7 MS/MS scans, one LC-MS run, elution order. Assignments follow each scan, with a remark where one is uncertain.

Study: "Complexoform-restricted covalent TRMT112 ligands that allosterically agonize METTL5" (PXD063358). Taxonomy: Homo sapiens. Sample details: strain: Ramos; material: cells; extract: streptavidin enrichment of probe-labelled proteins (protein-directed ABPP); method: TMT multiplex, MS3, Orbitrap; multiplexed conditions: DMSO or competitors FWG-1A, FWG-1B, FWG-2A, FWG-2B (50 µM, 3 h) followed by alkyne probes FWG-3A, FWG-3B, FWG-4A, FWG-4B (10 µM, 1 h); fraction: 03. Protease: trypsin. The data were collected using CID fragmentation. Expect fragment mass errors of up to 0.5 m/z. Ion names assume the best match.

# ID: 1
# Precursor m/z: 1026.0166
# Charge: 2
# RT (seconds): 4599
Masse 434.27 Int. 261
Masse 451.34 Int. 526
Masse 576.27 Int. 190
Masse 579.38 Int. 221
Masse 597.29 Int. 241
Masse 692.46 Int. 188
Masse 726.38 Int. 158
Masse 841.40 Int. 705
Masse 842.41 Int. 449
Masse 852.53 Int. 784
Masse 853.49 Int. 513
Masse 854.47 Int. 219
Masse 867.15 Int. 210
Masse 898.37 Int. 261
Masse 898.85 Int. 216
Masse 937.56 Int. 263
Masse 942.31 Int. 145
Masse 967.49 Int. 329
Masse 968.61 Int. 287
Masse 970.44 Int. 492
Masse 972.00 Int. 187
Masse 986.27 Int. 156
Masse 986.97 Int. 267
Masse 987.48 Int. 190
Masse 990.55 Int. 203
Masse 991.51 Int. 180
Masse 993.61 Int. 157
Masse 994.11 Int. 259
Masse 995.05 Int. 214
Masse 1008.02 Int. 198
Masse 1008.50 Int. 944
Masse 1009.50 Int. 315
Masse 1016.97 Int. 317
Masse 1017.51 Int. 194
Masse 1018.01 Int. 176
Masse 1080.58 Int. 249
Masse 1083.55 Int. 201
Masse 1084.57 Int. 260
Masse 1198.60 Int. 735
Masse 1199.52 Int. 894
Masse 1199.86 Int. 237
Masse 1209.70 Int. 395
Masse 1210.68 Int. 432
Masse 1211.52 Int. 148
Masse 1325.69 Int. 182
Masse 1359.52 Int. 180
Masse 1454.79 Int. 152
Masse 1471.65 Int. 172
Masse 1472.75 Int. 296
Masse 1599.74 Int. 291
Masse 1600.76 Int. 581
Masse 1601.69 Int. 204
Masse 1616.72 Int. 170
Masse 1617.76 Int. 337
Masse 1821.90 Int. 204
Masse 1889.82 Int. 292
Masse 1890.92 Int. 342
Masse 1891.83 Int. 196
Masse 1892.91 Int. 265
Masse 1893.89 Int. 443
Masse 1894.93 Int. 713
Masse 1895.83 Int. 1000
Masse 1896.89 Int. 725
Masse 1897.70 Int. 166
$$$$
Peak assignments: b1 = 434.27, y1 = 451.34, y2 or b2-H2O = 579.38, b2 = 597.29, y3 = 692.46, b3 = 726.38, b4 = 841.40, b4 iso1 = 842.41, y4 = 852.53, y4 iso1 = 853.49, y5 = 967.49, b5 = 970.44, parent-H2O++ = 1016.97, y6 = 1080.58, b6 = 1083.55, b7 = 1198.60, y7 = 1209.70, b9 = 1471.65, b10 = 1599.74, y10 = 1616.72
Possible identities: {"[TMTpro]-EYEDEIDC[Carbamidomethyl]LQK[TMTpro] isolated at M+1": "99%"}

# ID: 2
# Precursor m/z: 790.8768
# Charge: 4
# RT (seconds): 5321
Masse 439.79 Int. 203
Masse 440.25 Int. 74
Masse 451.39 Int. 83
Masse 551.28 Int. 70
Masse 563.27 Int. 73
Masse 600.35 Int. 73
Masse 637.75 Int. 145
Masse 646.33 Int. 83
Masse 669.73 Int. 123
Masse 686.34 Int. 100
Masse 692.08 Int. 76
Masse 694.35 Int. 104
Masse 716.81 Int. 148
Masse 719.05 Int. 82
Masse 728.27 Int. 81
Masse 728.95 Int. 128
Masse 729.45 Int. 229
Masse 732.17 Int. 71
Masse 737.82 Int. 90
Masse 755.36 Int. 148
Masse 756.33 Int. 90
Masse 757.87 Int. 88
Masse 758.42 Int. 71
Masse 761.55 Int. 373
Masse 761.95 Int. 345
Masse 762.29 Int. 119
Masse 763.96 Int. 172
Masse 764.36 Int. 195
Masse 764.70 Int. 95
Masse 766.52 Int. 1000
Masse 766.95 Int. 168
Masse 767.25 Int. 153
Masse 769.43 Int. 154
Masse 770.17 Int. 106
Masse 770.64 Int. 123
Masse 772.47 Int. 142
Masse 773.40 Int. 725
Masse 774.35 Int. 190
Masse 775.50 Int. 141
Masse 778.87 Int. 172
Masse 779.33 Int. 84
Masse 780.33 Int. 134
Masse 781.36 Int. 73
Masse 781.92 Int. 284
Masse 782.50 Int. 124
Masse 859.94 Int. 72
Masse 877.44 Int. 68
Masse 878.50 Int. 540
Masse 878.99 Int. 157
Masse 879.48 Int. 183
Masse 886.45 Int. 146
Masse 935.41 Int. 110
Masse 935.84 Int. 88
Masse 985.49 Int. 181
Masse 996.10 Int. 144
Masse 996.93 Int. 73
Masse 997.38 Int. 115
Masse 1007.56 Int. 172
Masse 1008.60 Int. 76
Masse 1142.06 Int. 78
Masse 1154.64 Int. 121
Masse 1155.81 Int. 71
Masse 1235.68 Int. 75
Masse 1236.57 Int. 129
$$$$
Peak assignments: y8++ = 439.79, b7-H3PO4++ = 551.28, b2 = 563.27, b7++ = 600.35, b10-H3PO4++ = 737.82, b16+++ = 761.95, parent-H3PO4++++ = 766.52, y15++ = 859.94, y23-H3PO4+++ = 877.44, y8 = 878.50, b12++ = 878.99, b13-H3PO4++ = 886.45, b13++ = 935.41, y9 = 1007.56, y9 iso1 = 1008.60, y10 = 1154.64, y10 iso1 = 1155.81
Possible identities: {"[TMTpro]-EEERPSS[Phospho]EDEIALHFEPPNAPLNR": "60%", "[TMTpro]-EEERPS[Phospho]SEDEIALHFEPPNAPLNR": "30%"}
The peaks do not settle the modification site.

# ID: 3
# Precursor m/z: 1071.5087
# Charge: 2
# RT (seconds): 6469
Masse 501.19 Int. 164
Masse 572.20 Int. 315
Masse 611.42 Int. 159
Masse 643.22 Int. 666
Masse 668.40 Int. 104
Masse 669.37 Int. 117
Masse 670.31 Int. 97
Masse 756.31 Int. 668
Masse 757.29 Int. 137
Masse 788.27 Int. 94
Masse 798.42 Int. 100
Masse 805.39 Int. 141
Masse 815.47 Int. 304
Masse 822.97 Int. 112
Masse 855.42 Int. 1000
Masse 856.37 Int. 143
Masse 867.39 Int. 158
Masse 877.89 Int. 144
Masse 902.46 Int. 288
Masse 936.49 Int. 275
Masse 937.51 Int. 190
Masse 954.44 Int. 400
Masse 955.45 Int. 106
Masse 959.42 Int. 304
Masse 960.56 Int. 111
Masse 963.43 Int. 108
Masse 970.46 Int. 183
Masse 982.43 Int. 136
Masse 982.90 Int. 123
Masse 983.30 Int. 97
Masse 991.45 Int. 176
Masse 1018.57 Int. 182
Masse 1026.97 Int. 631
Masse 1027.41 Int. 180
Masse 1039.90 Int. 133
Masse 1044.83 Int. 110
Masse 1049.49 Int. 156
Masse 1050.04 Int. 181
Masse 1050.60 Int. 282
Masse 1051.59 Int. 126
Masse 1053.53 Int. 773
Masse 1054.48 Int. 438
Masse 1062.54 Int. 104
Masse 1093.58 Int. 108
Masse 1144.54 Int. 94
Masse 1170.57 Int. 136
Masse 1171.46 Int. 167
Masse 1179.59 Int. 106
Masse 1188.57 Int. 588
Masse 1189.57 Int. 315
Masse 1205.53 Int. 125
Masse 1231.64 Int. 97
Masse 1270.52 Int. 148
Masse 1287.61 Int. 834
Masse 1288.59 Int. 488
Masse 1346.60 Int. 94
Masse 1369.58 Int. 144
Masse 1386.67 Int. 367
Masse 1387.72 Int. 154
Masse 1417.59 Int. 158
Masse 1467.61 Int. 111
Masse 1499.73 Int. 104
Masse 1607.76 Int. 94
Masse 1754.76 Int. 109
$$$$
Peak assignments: y8 = 798.42, y9 = 855.42, y9 iso1 = 856.37, y19++ or a10 = 970.46, parent-H2O++ = 1062.54, y11 = 1144.54, y12 = 1231.64, b12-NH3 = 1270.52, b12 = 1287.61, b12 iso1 = 1288.59, y13 = 1346.60, y14 = 1417.59
Possible identities: {"DSPLAQLADSC[Carbamidomethyl]EGPGLGALDR": "80%"}

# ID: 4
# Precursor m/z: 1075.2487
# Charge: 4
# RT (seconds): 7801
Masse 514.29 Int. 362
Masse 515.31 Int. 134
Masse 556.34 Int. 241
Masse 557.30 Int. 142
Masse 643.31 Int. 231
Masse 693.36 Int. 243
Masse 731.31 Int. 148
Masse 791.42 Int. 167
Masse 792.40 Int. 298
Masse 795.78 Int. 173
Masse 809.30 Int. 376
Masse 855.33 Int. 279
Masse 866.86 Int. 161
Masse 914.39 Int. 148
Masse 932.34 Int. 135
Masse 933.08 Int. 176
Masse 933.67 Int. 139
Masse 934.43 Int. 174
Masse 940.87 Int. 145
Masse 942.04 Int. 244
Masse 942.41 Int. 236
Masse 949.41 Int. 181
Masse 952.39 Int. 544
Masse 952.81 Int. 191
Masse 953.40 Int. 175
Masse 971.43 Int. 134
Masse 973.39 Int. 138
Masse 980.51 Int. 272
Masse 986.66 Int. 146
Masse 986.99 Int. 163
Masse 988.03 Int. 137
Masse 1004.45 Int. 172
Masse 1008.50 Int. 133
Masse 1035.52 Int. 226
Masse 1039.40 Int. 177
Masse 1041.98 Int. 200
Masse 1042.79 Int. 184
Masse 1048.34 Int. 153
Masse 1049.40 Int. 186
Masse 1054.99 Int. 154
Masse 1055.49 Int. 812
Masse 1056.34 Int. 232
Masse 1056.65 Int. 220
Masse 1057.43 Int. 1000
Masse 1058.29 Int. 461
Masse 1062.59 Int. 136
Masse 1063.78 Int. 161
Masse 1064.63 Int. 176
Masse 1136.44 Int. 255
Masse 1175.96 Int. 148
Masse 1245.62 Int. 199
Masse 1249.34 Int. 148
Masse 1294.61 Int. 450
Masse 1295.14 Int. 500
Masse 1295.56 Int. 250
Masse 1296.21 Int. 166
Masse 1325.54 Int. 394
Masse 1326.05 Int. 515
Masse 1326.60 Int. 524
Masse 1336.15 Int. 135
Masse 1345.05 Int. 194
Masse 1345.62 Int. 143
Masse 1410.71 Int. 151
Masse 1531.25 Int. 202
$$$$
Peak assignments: y4 = 514.29, y4 iso1 = 515.31, y5 = 643.31, b4 = 693.36, b7-H2O = 934.43, y17++ = 942.04, b7 = 952.39, b8 = 1049.40, y9 = 1055.49, y9 iso1 = 1056.34, b9 = 1136.44, y24++ or b11 = 1294.61, y25++ = 1345.05
Possible identities: {"[TMTpro]-GDSEDGSPSGTNAETPSGDDFSLSLADTNLPSEVEPELR isolated at M+1": "90%"}

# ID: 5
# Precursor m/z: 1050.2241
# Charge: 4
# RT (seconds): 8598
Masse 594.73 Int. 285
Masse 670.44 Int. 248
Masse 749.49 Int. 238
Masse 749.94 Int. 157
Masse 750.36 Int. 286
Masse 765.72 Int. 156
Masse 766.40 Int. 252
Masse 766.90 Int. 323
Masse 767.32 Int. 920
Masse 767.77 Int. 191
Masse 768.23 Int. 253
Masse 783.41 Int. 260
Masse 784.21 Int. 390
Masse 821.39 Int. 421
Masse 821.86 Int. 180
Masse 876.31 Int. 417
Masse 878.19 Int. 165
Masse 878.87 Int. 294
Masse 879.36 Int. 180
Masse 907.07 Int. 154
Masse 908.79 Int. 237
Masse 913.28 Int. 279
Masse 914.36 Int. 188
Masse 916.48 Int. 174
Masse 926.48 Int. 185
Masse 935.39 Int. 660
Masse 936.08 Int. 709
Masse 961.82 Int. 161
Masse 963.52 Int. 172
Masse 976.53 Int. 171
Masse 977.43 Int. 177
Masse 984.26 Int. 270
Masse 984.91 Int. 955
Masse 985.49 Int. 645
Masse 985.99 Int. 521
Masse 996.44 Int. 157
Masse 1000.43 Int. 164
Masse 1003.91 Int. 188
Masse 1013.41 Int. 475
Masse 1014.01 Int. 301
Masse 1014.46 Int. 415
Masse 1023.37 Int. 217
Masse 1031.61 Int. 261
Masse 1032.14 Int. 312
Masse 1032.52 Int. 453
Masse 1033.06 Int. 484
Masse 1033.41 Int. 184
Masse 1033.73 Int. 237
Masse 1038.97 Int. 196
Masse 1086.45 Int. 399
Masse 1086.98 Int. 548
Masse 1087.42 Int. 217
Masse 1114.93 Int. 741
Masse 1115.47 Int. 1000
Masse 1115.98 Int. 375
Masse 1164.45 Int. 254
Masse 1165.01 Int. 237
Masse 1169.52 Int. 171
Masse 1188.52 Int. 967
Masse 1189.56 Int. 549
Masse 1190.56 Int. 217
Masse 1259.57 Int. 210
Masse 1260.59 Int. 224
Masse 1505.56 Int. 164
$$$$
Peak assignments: y10++ = 594.73, y8 = 976.53, y18++ = 1086.45, y19++ = 1114.93, y20++ = 1164.45, b8 = 1169.52, y10 = 1188.52, y10 iso1 = 1189.56, y11 = 1259.57, b24++ or y26-H2O++ = 1505.56
Possible identities: {"[TMTpro]-SYLSGEEVEDDLDLVGAPEYEC[Carbamidomethyl]YAPDTEELEAER isolated at M+1": "60%"}

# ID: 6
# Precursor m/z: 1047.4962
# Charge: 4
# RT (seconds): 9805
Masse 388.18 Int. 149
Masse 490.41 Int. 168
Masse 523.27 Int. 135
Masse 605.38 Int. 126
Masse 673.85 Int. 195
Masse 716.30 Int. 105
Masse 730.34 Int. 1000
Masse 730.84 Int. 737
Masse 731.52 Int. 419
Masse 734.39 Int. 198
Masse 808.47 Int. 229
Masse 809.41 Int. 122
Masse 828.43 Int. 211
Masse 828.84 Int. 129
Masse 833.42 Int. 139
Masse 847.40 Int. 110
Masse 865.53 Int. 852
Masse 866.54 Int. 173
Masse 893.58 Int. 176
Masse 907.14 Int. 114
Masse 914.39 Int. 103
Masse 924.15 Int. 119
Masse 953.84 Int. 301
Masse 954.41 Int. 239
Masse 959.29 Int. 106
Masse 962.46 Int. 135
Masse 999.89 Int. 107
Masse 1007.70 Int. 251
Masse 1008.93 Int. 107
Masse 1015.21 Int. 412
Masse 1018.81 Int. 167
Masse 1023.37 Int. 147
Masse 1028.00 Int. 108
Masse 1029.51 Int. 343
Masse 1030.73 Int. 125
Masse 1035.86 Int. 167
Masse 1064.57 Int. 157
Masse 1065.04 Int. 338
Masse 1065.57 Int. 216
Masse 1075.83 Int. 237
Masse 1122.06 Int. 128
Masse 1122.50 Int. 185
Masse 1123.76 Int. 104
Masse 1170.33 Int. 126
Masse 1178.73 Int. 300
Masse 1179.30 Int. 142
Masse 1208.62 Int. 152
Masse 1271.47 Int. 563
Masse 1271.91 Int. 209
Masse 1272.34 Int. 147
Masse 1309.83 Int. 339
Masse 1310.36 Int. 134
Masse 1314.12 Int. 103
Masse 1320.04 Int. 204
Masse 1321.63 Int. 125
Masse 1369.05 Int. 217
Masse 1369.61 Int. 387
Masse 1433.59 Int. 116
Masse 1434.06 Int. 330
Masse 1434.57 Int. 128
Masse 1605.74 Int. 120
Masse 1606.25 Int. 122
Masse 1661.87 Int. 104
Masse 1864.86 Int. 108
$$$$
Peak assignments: b6++ = 523.27, b9++ = 673.85, b10++ = 730.34, y4 = 808.47, y4 iso1 = 809.41, b12++ = 828.43, y5-H2O = 847.40, y5 = 865.53, y5 iso1 = 866.54, y14-H3PO4++ = 924.15, parent-H3PO4++++ = 1023.37, b16++ = 1064.57, b17++ = 1122.50, b18++ = 1178.73, y8 = 1208.62, b28+++ = 1271.47, b29+++ = 1309.83, y9 = 1321.63, b21++ = 1369.61, b22++ = 1434.06, b26++ = 1661.87
Possible identities: {"[TMTpro]-EPWDGRDGELPVEDDIDLS[Phospho]DVELDDLGK[TMTpro]DEL": "90%"}

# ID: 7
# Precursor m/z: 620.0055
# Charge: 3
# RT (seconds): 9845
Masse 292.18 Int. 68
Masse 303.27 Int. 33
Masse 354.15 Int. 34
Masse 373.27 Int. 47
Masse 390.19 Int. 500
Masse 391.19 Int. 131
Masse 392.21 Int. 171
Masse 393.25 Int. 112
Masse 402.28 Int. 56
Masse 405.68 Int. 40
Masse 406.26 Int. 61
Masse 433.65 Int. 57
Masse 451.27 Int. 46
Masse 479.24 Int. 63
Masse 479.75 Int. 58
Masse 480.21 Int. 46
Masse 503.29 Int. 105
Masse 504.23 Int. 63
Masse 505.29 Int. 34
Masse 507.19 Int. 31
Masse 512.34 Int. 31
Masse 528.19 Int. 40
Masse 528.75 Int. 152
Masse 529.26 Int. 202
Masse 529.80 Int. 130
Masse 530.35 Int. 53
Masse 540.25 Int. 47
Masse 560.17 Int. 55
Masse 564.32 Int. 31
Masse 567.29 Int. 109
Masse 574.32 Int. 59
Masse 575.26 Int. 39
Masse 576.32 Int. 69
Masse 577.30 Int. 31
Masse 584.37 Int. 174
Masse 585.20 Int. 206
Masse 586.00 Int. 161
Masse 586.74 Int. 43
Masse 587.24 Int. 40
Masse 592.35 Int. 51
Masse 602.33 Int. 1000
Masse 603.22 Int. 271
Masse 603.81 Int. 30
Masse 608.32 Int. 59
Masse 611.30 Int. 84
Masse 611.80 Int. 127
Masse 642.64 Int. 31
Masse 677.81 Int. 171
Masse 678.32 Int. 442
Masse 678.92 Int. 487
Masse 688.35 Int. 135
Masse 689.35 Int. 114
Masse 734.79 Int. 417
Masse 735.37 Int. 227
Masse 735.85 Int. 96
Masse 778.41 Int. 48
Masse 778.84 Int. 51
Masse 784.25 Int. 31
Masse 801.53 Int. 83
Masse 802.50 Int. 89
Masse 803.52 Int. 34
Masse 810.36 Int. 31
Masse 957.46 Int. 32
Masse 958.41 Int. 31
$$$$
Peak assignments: y2 = 303.27, y3 = 390.19, y3 iso1 = 391.19, y7-H2O++ = 392.21, b1 = 406.26, y4 or b2 = 503.29, b6++ = 529.26, y5 = 574.32, b7++ = 585.20, y11++ or b9++ = 677.81, y6 = 688.35, b10++ = 734.79, y7 = 801.53, b4 = 810.36, b5 = 957.46
Possible identities: {"[TMTpro]-TPFC[Carbamidomethyl]FVINALSQR isolated at M+1": "90%"}